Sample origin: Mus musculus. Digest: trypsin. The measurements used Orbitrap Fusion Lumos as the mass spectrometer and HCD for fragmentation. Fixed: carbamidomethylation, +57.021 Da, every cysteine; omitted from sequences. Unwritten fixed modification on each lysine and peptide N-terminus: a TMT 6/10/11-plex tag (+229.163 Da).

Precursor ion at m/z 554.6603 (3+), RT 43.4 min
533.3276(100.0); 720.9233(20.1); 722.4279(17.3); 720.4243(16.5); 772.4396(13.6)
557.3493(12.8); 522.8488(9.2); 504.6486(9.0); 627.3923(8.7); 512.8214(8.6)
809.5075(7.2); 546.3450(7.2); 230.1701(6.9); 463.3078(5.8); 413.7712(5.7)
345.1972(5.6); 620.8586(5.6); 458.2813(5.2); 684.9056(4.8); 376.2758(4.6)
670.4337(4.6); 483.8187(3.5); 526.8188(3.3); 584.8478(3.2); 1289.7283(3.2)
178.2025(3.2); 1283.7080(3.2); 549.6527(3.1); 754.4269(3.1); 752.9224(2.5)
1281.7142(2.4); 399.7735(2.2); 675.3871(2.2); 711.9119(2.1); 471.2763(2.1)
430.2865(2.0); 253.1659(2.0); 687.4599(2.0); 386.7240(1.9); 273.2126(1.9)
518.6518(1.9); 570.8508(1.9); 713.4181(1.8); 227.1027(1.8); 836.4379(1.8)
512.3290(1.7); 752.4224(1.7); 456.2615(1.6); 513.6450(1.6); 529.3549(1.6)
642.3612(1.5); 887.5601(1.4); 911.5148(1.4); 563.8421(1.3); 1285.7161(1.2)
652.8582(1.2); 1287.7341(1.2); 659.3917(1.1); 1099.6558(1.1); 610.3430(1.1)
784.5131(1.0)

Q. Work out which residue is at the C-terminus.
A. Lysine (K).

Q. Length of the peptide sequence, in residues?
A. The peptide has 10 residues.

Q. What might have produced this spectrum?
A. DIVLRPEM(+15.99)SK
Probability correct: 99%

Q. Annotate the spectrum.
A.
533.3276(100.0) prec-CH4SO+++; 720.9233(20.1) ?; 722.4279(17.3) ?; 720.4243(16.5) ?; 772.4396(13.6) y5-CH4SO
557.3493(12.8) b3; 522.8488(9.2) ?; 504.6486(9.0) ?; 627.3923(8.7) y9-CH4SO++; 512.8214(8.6) ?
809.5075(7.2) b5-NH3; 546.3450(7.2) y3-CH4SO; 230.1701(6.9) tag ion; 463.3078(5.8) y2; 413.7712(5.7) b5++
345.1972(5.6) b1; 620.8586(5.6) ?; 458.2813(5.2) b2; 684.9056(4.8) ?; 376.2758(4.6) y1
670.4337(4.6) b4; 483.8187(3.5) ?; 526.8188(3.3) b7++; 584.8478(3.2) ?; 1289.7283(3.2) ?
178.2025(3.2) ?; 1283.7080(3.2) ?; 549.6527(3.1) ?; 754.4269(3.1) ?; 752.9224(2.5) ?
1281.7142(2.4) ?; 399.7735(2.2) ?; 675.3871(2.2) y4-CH4SO; 711.9119(2.1) ?; 471.2763(2.1) ?
430.2865(2.0) a2; 253.1659(2.0) ?; 687.4599(2.0) ?; 386.7240(1.9) ?; 273.2126(1.9) ?
518.6518(1.9) ?; 570.8508(1.9) ?; 713.4181(1.8) ?; 227.1027(1.8) ?; 836.4379(1.8) y5
512.3290(1.7) ?; 752.4224(1.7) ?; 456.2615(1.6) ?; 513.6450(1.6) ?; 529.3549(1.6) a3
642.3612(1.5) ?; 887.5601(1.4) ?; 911.5148(1.4) ?; 563.8421(1.3) ?; 1285.7161(1.2) ?
652.8582(1.2) ?; 1287.7341(1.2) ?; 659.3917(1.1) y9++; 1099.6558(1.1) ?; 610.3430(1.1) y3
784.5131(1.0) ?